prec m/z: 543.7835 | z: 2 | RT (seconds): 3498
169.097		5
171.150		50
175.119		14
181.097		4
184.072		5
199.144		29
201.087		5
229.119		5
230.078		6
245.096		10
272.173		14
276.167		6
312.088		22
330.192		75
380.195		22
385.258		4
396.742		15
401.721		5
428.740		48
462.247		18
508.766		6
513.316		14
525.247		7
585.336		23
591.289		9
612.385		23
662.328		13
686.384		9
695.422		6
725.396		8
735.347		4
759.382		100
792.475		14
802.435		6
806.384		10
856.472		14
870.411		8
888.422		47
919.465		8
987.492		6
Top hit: VVEPAEWTR (very strong)
Calculated mass: 1085.5506 Da
Mass error: +1.7 ppm
From protein: Putative cytochrome P450 126 (cyp126, P9WPN9)
Residues: 389-397
Taxon: Mycobacterium tuberculosis
Measured neutral mass: 1085.552 Da
Stretches of unproven order: none
Fragment ions:
- y6+, 759.382
- a2+, 171.150
- y7+, 888.422
- b2+, 199.144
- y6++, 380.195
- y3+, 462.247
- y1+, 175.119
- y5+, 662.328
- y4+, 591.289
- y7-H2O+, 870.411
- y8+, 987.492
- y2+, 276.167
- internal AE, 201.087
- internal PA, 169.097
- internal VE, 229.119
Looks chimeric with: NDPM(+15.99)VQIPR (2+, m/z 543.27): b2+ 230.078, y2+ 272.173, y3+ 385.258, y4+ 513.316, y5+ 612.385, y7+ 856.472

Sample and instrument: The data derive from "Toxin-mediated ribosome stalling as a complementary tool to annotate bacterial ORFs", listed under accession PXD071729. Source species: Mycobacterium tuberculosis H37Rv. The proteins underwent trypsin digestion. The instrument used was Orbitrap Eclipse.